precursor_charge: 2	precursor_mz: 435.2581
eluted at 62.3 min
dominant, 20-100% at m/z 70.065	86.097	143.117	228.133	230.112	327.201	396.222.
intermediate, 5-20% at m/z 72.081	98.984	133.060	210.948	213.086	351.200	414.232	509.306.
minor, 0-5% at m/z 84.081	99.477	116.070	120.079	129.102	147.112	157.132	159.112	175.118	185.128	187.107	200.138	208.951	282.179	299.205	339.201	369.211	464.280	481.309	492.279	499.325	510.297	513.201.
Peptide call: (+57.02)-LGVSLIPN
Match probability: 75%
Next best: something else, probability 25%
Measured neutral mass: 868.502 Da
Marked peaks:
- 70.07: Imm-P
- 72.08: Imm-V
- 86.10: Imm-L/I
- 133.06: y1
- 143.12: a1
- 159.11: int(VS-CO)
- 187.11: int(VS)
- 200.14: a2
- 213.09: y2-NH3
- 228.13: b2
- 230.11: y2
- 299.21: a3
- 327.20: b3
- 396.22: b4-H2O
- 414.23: b4
- 509.31: b5-H2O

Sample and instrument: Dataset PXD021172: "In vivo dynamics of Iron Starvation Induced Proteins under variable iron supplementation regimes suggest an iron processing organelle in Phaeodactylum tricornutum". The biological source of the sample is Phaeodactylum tricornutum. The sample: material: cells. Protease: trypsin. Instrument used: Q Exactive Plus.